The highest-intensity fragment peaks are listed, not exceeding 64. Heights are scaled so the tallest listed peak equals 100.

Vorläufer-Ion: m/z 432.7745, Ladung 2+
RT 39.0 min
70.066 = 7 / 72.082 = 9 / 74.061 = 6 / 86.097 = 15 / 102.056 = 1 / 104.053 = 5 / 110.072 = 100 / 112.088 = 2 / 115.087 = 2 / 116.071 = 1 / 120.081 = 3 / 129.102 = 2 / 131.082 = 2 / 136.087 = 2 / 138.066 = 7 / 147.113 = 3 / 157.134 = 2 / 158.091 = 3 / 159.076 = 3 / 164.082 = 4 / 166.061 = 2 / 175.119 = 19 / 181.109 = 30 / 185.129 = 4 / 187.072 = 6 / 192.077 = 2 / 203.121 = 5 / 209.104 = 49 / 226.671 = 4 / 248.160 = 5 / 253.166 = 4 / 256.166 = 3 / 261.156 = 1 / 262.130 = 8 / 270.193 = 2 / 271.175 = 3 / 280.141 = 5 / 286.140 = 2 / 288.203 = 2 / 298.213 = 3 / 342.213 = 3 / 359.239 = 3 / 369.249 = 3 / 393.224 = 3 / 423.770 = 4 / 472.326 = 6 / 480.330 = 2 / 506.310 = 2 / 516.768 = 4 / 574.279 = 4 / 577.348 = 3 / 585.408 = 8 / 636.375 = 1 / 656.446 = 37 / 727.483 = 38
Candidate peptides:
- HAALLALR 0.99
PTMs: none
Calculated monoisotopic mass: 863.5341 Da
Share of listed intensity explained: 78%
Source protein: Homoserine dehydrogenase (Pden_3678, A1B8A1)
Residues: 34-41
Species: Paracoccus denitrificans
Measured neutral mass: 863.534 Da
Ions assigned: 86.097 -> imm(L/I), 110.072 -> imm(H), 112.088 -> imm(R-NH3), 157.134 -> internal AL-CO, 158.091 -> y1-NH3, 175.119 -> y1, 181.109 -> a2, 185.129 -> internal AL, 209.104 -> b2, 256.166 -> internal AAL, 262.130 -> b3-H2O, 270.193 -> y2-H2O, 271.175 -> y2-NH3, 280.141 -> b3, 288.203 -> y2, 298.213 -> internal ALL, 342.213 -> y3-NH3, 359.239 -> y3, 369.249 -> internal AALL, 393.224 -> b4, 423.770 -> prec-H2O²⁺, 472.326 -> y4, 506.310 -> b5, 577.348 -> b6, 585.408 -> y5, 656.446 -> y6, 727.483 -> y7

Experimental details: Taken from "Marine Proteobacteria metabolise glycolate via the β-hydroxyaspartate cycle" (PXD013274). The sample was taken from Paracoccus denitrificans PD1222. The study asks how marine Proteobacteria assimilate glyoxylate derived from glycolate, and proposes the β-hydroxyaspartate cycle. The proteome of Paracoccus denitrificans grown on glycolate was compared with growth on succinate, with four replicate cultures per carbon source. Digestion: trypsin. Acquisition instrument: Q Exactive.